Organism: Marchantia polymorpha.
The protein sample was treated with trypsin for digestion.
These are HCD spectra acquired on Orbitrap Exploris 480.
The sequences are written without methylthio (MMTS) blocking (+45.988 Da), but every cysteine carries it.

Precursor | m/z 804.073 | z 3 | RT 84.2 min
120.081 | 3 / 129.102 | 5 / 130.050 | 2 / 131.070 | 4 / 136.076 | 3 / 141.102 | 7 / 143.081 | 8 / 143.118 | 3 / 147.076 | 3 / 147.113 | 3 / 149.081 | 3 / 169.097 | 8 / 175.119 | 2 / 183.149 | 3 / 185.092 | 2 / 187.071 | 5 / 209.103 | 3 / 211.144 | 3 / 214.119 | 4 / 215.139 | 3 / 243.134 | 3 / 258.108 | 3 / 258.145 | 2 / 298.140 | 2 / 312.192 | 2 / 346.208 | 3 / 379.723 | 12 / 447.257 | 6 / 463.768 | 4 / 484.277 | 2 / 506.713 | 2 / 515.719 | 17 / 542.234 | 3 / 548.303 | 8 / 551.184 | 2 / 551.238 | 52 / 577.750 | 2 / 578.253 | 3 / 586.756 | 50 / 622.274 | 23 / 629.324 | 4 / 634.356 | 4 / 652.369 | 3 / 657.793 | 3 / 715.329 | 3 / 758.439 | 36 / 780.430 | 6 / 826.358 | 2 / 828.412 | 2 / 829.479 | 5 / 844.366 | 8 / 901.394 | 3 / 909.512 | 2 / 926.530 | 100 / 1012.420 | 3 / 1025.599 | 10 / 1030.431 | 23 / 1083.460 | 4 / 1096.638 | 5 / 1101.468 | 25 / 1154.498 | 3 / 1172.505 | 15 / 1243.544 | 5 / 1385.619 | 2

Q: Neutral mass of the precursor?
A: 2409.197 Da, where the mass equals 3 times (m/z − 1.00728).

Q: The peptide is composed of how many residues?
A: 26 residues.

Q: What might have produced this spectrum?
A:
* LN[+0.9840]GEGATAEGEAAAAAVPAPLTTAQK	probable

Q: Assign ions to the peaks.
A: [(129.102, "y1-H2O"), (141.102, "int(PA-CO)"), (143.081, "int(AA)"), (147.113, "y1"), (169.097, "int(PA)"), (183.149, "int(PL-CO)"), (187.071, "int(GE)"), (211.144, "int(PL)"), (214.119, "int(AAA)"), (215.139, "int(LT)"), (258.108, "int(EGA)"), (258.145, "a3"), (312.192, "int(PLT)"), (346.208, "y3"), (379.723, "y7++"), (447.257, "y4"), (463.768, "y9++"), (484.277, "int(PLTTA)"), (548.303, "y5"), (715.329, "b8"), (758.439, "y7"), (826.358, "b9-H2O"), (829.479, "y8"), (844.366, "b9"), (901.394, "b10"), (909.512, "y9-NH3"), (926.530, "y9"), (1012.420, "b11-H2O"), (1025.599, "y10"), (1030.431, "b11"), (1083.460, "b12-H2O"), (1096.638, "y11"), (1101.468, "b12"), (1154.498, "b13-H2O"), (1172.505, "b13"), (1243.544, "b14"), (1385.619, "b16")]

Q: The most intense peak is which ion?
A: Peak m/z 926.530 -> y9: the last 9 residues (PAPLTTAQK), charge 1+.

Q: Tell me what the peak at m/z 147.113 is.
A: m/z 147.113 is due to y1, that is, the last residue (K), charge 1+.

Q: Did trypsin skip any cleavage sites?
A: No missed sites.

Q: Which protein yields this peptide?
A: Ribonuclease (AXG93_1027s1120, A0A176W327), residues 235 to 260.